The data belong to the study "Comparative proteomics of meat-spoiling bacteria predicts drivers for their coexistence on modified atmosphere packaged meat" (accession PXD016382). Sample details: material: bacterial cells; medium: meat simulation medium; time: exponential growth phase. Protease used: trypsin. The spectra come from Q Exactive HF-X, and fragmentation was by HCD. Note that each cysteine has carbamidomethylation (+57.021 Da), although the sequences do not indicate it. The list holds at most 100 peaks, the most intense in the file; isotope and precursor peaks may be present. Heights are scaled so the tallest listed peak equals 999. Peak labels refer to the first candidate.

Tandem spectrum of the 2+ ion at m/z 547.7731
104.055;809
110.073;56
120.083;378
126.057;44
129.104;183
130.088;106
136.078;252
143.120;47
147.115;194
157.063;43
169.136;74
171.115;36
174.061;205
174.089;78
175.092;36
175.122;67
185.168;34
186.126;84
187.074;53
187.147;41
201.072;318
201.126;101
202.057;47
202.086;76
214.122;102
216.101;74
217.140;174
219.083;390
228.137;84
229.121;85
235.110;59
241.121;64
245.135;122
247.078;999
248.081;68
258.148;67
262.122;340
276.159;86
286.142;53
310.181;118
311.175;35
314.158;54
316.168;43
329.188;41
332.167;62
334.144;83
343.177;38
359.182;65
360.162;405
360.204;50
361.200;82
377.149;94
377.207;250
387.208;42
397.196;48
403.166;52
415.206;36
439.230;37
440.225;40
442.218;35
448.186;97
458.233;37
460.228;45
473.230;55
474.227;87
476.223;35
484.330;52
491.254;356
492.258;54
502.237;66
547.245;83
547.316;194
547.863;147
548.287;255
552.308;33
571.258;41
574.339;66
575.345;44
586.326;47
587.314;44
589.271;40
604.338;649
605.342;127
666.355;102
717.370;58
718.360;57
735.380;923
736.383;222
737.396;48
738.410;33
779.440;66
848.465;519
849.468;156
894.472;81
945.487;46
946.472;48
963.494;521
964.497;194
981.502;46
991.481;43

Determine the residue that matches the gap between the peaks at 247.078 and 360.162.
The gap is 113.084, which matches leucine or isoleucine (L/I), residue mass 113.084.

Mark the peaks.
y1 at 147.115, y2 at 276.159, y3 at 377.207, y4 at 491.254, y5 at 604.338, y6 at 735.380, y7 at 848.465, y8 at 963.494, b2 at 247.078, b3 at 360.162, y1-H2O at 129.104, y1-NH3 at 130.088, y2-H2O at 258.148, y4-NH3 at 474.227, y5-H2O at 586.326, y5-NH3 at 587.314, y6-H2O at 717.370, y6-NH3 at 718.360, y8-H2O at 945.487, y8-NH3 at 946.472, a2 at 219.083, a3 at 332.167, DI-CO internal at 201.126, NT internal at 216.101, IM-CO internal at 217.140, LN internal at 228.137, DI internal at 229.121, IM internal at 245.135, LNT-H2O internal at 311.175, LNT internal at 329.188, MLN internal at 359.182, LNTE internal at 458.233, MLNT internal at 460.228, Imm-M at 104.055, b2+i at 248.081, y4+i at 492.258, y5+i at 605.342, y6+i at 736.383, y7+i at 849.468, y8+i at 964.497

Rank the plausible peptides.
MDIMLNTEK
Probability: 99%

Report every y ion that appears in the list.
y1, y2, y3, y4, y5, y6, y7 and y8.

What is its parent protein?
Elongation factor 4 (lepA, A0A2R7ZZX2, Carnobacterium divergens), residues 493 to 501.